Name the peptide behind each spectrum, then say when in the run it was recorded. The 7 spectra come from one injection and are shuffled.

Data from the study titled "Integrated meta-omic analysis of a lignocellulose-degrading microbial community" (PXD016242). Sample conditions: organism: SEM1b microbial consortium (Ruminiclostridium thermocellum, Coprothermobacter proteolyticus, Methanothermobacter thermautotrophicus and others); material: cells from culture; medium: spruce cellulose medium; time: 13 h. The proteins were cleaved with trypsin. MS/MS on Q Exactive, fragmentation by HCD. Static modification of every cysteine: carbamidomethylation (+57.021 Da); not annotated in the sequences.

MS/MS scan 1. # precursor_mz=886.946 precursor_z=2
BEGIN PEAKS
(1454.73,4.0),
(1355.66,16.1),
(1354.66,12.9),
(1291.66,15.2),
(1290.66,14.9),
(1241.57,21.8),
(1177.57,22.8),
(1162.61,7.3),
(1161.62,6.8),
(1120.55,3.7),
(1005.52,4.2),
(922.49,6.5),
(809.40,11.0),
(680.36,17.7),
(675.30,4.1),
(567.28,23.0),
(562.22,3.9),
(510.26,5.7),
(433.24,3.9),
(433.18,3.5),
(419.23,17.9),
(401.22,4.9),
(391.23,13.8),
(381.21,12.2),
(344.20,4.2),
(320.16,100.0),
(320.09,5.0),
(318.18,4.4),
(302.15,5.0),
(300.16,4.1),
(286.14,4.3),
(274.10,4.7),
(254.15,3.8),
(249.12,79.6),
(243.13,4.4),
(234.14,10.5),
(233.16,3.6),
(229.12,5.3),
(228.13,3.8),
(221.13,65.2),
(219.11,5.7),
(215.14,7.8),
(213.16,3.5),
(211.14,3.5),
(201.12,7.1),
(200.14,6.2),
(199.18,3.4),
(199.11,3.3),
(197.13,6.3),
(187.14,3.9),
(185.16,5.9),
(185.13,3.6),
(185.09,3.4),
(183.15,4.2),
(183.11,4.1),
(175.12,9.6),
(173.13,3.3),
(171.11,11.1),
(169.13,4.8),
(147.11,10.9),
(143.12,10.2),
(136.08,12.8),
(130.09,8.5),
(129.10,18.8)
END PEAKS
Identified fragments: y1 147.11; y2 234.14; y3 381.21; y4 510.26; y5 567.28; y6 680.36; y7 809.40; y8 922.49; y11 1241.57; y12 1354.66; b2 249.12; b3 320.16; b4 419.23; y1-H2O 129.10; y1-NH3 130.09; y9-CH4SO 1005.52; y10-CH4SO 1120.55; y11-CH4SO 1177.57; y12-CH4SO 1290.66; b3-H2O 302.15; b4-H2O 401.22; a2 221.13; a4 391.23; int(AV-CO) 143.12; int(AV) 171.11; int(VL-CO) 185.16; int(VL) 213.16; int(LE-CO) 215.14; int(FA) 219.11; int(LE) 243.13; int(LGD) 286.14; int(ELG) 300.16; int(FAV) 318.18; int(GDM[Oxidation]) 320.09; int(LGDM[Oxidation]) 433.18; y12-CH4SO 13C 1291.66; y12 13C 1355.66
Matches:
1) TFAVLGDM[Oxidation]LELGEFSK 99%
tR = 45.4 min

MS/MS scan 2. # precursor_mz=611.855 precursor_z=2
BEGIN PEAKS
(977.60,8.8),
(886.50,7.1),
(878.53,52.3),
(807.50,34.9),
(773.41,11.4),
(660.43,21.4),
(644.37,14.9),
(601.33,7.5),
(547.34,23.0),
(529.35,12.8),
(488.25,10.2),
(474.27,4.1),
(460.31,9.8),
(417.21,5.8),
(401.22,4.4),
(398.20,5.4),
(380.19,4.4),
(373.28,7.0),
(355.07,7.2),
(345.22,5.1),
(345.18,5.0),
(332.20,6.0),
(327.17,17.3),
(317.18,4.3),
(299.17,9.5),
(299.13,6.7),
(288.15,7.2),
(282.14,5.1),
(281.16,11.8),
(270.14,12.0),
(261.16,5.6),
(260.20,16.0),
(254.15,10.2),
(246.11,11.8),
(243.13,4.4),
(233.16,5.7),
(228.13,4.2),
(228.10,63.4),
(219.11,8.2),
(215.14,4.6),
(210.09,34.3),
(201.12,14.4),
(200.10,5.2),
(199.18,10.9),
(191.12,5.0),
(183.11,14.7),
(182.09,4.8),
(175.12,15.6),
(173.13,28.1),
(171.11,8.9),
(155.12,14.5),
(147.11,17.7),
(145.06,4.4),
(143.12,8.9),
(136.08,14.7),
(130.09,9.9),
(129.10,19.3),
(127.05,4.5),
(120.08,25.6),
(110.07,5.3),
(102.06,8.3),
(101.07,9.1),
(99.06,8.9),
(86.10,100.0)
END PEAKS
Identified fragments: y1 147.11; y2 260.20; y3 373.28; y4 460.31; y5 547.34; y6 660.43; y7 807.50; y8 878.53; y9 977.60; b2 145.06; b3 246.11; b4 345.18; y1-H2O 129.10; y1-NH3 130.09; b2-H2O 127.05; b3-H2O 228.10; b4-H2O 327.17; b5-H2O 398.20; a4 317.18; int(VA-CO) 143.12; int(VA) 171.11; int(TV-CO) 173.13; int(TV-H2O) 183.11; int(AF-CO) 191.12; int(TV) 201.12; int(AF) 219.11; int(FI-CO) 233.16; int(FI) 261.16; int(STV-H2O) 270.14; int(STV) 288.15; int(AFI) 332.20; immonium L/I 86.10; immonium F 120.08
Matches:
1) GSTVAFISSILK 99%
Looks chimeric with: YDESNIQVLEGLEAVR [z=3] - y1 175.12; y3 345.22; y4 474.27; y6 644.37; y7 773.41; y8 886.50
tR = 40.3 min

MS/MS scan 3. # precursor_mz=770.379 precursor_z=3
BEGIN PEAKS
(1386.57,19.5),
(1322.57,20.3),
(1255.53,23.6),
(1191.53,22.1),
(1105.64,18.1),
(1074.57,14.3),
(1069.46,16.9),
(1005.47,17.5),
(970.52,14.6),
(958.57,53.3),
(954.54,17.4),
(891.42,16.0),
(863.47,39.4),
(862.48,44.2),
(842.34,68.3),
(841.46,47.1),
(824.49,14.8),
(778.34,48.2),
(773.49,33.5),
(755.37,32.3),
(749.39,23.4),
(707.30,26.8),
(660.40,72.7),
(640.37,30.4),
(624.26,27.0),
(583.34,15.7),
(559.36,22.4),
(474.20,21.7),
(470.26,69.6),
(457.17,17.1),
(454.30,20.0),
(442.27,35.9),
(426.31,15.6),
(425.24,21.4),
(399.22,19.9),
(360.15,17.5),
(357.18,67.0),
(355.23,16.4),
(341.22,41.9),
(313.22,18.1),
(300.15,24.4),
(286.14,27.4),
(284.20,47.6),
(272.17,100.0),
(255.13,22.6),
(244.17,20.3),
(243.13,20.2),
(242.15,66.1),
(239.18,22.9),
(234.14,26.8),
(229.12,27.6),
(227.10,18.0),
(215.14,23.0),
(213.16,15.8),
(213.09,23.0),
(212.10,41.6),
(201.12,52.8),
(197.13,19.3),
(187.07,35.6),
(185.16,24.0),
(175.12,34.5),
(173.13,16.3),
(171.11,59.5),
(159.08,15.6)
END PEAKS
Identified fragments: y2 234.14; y5 624.26; y7 842.34; y9 1069.46; y11 1255.53; y12 1386.57; b2 187.07; b3 300.15; b4 357.18; b5 470.26; b6 583.34; b7 640.37; b9 824.49; y6-CH4SO 707.30; y7-CH4SO 778.34; y8-CH4SO 891.42; y9-CH4SO 1005.47; y11-CH4SO 1191.53; y12-CH4SO 1322.57; a2 159.08; a5 442.27; int(GLA) 242.15; int(IGL) 284.20; int(DIG) 286.14; int(GLIG) 341.22; int(IGLA) 355.23; int(DIGL) 399.22
Matches:
1) ADIGLIGLAVMGENLAM[Oxidation]NM[Oxidation]ESK 99%
tR = 55.7 min

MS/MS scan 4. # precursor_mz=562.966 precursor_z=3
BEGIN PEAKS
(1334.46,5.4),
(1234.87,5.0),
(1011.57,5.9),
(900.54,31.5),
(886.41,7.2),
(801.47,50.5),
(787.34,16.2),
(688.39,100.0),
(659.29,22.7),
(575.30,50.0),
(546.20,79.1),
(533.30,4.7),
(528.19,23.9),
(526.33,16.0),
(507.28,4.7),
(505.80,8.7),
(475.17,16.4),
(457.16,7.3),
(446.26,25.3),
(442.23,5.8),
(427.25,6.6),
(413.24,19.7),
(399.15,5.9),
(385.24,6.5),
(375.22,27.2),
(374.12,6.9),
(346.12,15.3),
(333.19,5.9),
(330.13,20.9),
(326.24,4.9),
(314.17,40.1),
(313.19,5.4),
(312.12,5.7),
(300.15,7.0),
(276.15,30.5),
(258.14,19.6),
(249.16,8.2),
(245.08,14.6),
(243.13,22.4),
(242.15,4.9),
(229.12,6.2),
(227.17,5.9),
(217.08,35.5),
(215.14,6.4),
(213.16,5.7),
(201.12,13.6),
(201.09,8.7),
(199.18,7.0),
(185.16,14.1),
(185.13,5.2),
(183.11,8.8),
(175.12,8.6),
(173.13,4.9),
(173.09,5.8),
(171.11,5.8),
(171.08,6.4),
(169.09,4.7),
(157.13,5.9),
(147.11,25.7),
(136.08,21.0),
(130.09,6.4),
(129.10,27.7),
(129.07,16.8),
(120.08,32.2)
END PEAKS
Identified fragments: y1 147.11; y2 276.15; y3 375.22; y4 446.26; y5 575.30; y6 688.39; y7 801.47; y8 900.54; b2 217.08; b3 346.12; b4 475.17; b5 546.20; b6 659.29; b7 787.34; b8 886.41; y1-H2O 129.10; y1-NH3 130.09; y2-H2O 258.14; y9-NH3 1011.57; y9-H2O^2 505.80; b4-H2O 457.16; b5-H2O 528.19; int(AI-CO) 157.13; int(AV) 171.11; int(EA-CO) 173.09; int(AI) 185.13; int(VI-CO) 185.16; int(IL-CO) 199.18; int(EA) 201.09; int(VE-CO) 201.12; int(VI) 213.16; int(LE-CO) 215.14; int(IL) 227.17; int(VE) 229.12; int(IQ) 242.15; int(LE) 243.13; int(DE) 245.08; int(EAV) 300.15; int(EEA-H2O) 312.12; int(AIQ) 313.19; int(EAI) 314.17; int(VIL) 326.24; int(EEA) 330.13; int(DEE) 374.12; int(LEAV) 413.24; int(ILEA) 427.25; int(EAIQ) 442.23
Matches:
1) TDEEAIQVILEAVEK 99%
tR = 70.2 min

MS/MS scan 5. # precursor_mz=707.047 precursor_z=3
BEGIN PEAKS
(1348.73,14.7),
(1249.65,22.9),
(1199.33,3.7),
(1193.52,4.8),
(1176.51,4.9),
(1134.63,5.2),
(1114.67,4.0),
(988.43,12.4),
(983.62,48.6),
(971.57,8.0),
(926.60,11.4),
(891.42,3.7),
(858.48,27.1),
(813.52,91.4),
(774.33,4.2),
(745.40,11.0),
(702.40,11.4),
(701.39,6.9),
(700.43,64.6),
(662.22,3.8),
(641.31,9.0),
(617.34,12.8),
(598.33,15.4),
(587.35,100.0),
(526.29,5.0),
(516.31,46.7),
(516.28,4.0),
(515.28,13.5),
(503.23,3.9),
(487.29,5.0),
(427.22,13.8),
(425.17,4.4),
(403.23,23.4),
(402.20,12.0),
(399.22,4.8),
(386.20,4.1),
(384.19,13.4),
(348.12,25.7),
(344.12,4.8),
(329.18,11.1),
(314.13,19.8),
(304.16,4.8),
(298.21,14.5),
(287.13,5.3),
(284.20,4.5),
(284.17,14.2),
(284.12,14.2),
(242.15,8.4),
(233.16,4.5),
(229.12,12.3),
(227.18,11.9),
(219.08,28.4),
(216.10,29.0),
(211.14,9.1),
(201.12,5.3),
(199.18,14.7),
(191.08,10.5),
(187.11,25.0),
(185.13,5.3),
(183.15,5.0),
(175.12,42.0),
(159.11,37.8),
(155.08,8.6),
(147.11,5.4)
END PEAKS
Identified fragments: y1 175.12; y2 304.16; y3 403.23; y4 516.31; y5 587.35; y6 700.43; y7 813.52; y8 926.60; y9 983.62; y10 1114.67; b2 187.11; b4 402.20; b5 515.28; b8 891.42; b11 1193.52; y2-NH3 287.13; y3-NH3 386.20; b4-H2O 384.19; b9-NH3 988.43; b11-NH3 1176.51; a2 159.11; a5 487.29; int(LA) 185.13; int(IL-CO) 199.18; int(VE-CO) 201.12; int(SQ) 216.10; int(IL) 227.18; int(VE) 229.12; int(QI) 242.15; int(GIL) 284.20; int(LLA) 298.21; int(SQI) 329.18; int(DNN) 344.12
Matches:
1) SVSQIFDNNMGILLAIVER 99%
tR = 68.1 min

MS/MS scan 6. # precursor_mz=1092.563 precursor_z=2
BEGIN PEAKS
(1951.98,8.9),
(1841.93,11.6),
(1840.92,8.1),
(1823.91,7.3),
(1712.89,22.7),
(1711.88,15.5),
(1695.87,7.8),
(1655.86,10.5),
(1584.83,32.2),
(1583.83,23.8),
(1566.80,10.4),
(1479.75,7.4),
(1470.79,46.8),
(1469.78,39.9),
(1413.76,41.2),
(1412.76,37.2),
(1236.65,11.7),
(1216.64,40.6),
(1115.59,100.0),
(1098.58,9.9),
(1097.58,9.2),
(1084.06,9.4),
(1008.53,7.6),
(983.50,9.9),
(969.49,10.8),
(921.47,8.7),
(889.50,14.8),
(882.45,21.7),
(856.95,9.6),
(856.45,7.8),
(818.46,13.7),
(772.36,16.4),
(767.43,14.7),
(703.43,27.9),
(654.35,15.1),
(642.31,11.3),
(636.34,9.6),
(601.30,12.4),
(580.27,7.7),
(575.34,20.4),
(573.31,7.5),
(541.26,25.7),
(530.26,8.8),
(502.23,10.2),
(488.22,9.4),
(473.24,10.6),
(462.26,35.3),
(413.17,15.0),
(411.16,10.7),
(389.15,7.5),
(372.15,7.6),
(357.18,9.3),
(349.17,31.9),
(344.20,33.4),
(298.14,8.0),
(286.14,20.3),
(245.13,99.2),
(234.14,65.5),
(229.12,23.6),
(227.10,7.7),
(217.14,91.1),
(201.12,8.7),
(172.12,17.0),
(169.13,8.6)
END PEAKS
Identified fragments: y2 234.14; y3 349.17; y4 462.26; y5 575.34; y6 703.43; y7 818.46; y8 889.50; y10 1115.59; y11 1216.64; y13 1412.76; y14 1469.78; y15 1583.83; y17 1711.88; y17^2 856.45; y18 1840.92; b2 245.13; b3 344.20; b4 473.24; b5 530.26; b6 601.30; b8 772.36; y10-H2O 1097.58; y15-NH3 1566.80; y18-NH3 1823.91; a2 217.14; a6 573.31; prec-NH3^2 1084.06; int(VT) 201.12; int(PE) 227.10; int(VE) 229.12; int(VEG) 286.14; int(PEA) 298.14; int(VEGA) 357.18; int(EGAN) 372.15; int(PEAD) 413.17; int(PEADK) 541.26; int(PEADKI) 654.35; y17^2 13C 856.95; y10-H2O 13C 1098.58; y13 13C 1413.76; y14 13C 1470.79; y15 13C 1584.83; y17 13C 1712.89; y18 13C 1841.93
Matches:
1) MIVEGANGPVTPEADKILDSK 99%
tR = 24.7 min

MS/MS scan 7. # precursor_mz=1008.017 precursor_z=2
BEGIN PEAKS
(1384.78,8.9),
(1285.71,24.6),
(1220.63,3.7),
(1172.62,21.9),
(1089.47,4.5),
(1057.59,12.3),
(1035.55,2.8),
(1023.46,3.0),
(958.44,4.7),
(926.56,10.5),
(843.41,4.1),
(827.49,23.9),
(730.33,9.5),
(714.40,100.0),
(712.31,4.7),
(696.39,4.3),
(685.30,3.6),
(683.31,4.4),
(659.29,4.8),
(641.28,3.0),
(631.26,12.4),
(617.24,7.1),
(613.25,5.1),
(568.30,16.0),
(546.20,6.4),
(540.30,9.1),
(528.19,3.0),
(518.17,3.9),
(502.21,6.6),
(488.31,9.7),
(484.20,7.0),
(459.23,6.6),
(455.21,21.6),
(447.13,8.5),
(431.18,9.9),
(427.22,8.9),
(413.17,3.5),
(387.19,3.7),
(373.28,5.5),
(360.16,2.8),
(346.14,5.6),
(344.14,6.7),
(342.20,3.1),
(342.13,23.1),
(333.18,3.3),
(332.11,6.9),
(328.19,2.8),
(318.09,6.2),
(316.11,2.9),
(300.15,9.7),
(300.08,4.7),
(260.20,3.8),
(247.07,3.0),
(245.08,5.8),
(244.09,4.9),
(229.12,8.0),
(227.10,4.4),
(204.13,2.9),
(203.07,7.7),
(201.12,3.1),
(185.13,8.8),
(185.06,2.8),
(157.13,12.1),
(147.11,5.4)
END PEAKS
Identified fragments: y1 147.11; y2 260.20; y3 373.28; y4 488.31; y6 714.40; y7 827.49; y8 926.56; y9 1057.59; y10 1172.62; y11 1285.71; y12 1384.78; b2 185.13; b3 300.15; b4 387.19; b5 502.21; b6 631.26; b7 730.33; b8 843.41; b9 958.44; b10 1089.47; y6-H2O 696.39; b5-H2O 484.20; b6-H2O 613.25; b7-H2O 712.31; a2 157.13; int(DS-H2O) 185.06; int(LD-CO) 201.12; int(DS) 203.07; int(PE) 227.10; int(LD) 229.12; int(DE) 245.08; int(DM) 247.07; int(DSD-H2O) 300.08; int(DSD) 318.09; int(VLD) 328.19; int(SDE) 332.11; int(PED) 342.13; int(EVL) 342.20; int(DEV) 344.14; int(DMV) 346.14; int(LDM) 360.16; int(LDSD) 431.18; int(DSDE) 447.13; int(IPED) 455.21; int(VLDM) 459.23; int(PEDLL) 568.30
Matches:
1) ALDSDEVLDMVIPEDLLK 99%
tR = 62.4 min